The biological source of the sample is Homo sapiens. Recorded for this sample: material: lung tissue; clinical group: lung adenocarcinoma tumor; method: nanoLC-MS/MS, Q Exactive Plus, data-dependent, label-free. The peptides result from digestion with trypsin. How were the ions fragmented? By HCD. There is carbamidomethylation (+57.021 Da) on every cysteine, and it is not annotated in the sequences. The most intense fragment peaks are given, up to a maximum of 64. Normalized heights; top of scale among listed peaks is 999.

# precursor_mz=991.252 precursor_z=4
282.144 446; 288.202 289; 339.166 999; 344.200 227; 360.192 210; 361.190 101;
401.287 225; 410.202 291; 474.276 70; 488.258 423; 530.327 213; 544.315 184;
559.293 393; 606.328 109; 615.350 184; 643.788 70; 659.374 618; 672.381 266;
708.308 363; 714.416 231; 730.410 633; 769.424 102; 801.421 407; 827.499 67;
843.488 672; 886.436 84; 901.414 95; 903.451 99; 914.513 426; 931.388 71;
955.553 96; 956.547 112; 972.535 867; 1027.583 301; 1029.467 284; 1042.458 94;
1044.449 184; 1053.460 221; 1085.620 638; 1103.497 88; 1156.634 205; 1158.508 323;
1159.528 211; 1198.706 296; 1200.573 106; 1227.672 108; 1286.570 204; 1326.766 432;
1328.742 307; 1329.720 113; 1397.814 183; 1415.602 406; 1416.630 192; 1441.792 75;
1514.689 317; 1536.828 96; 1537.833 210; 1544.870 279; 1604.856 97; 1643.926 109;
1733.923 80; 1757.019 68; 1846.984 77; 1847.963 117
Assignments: 288.202 is y2 | 401.287 is y3 | 530.327 is y4 | 659.374 is y5 | 730.410 is y6 | 843.488 is y7 | 972.535 is y8 | 1085.620 is y9 | 1198.706 is y10 | 1326.766 is y12 | 1397.814 is y13 | 1544.870 is y14 | 1643.926 is y15 | 1757.019 is y16 | 344.200 is b3 | 901.414 is b8 | 1029.467 is b9 | 1158.508 is b10 | 1286.570 is b11 | 643.788 is b11^2+ | 1415.602 is b12 | 708.308 is b12^2+ | 1514.689 is b13 | 1053.460 is b19^2+ | 1159.528 is b21^2+ | 1329.720 is y25-NH3^2+ | 1044.449 is b19-H2O^2+ | 361.190 is internal NFV
Best hit: MIVMASHMQEQEVGDGTNFVLVFAGALLELAEELLR at M+1
ID confidence: 0.90
Modified residues: none
Chemical formula: C175H282N44O54S3
Monoisotopic mass: 3959.9835 Da
Share of listed intensity explained: 54%
Cleavages seen: 22 of 35
Protein's organism: Homo sapiens
Residues whose order the peaks leave open: M1-V3, M4-M8, G14-F19, G25-A26, L35-R36